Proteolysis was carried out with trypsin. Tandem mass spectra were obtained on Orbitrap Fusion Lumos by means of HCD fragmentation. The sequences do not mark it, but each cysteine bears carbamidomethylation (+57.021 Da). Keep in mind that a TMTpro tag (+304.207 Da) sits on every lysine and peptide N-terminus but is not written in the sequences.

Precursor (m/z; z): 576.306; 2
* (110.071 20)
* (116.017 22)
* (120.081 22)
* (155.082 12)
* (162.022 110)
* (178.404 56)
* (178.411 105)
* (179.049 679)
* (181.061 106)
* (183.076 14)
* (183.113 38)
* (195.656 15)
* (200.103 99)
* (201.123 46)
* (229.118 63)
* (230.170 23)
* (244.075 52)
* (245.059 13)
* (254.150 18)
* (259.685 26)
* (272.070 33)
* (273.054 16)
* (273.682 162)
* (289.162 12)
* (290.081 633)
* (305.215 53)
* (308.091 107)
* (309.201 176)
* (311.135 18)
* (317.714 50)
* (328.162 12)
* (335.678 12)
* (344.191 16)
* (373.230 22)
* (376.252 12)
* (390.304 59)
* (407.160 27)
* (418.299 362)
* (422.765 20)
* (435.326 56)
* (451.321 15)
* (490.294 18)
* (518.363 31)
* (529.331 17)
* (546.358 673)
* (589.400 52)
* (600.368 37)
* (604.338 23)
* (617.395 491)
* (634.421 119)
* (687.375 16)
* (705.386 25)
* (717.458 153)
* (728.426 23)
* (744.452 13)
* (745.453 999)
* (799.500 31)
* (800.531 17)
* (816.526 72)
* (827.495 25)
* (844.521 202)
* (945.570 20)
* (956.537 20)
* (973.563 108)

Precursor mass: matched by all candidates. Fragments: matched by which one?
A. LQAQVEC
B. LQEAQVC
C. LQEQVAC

LQAQVEC, candidate A. b and y ions matched to peaks: 9 for A, 4 for B and 4 for C.

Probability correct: 0.99
Peak identities: 179.049 y1; 200.103 int. QA; 201.123 int. VE-CO; 229.118 int. VE; 290.081 y2-H2O; 305.215 cleaved tag; 308.091 y2; 328.162 int. QAQ; 390.304 a1; 407.160 y3; 418.299 b1; 518.363 a2; 529.331 b2-NH3; 546.358 b2; 589.400 a3; 600.368 b3-NH3; 617.395 b3; 717.458 a4; 728.426 b4-NH3; 745.453 b4; 816.526 a5; 827.495 b5-NH3; 844.521 b5; 945.570 a6; 956.537 b6-NH3; 973.563 b6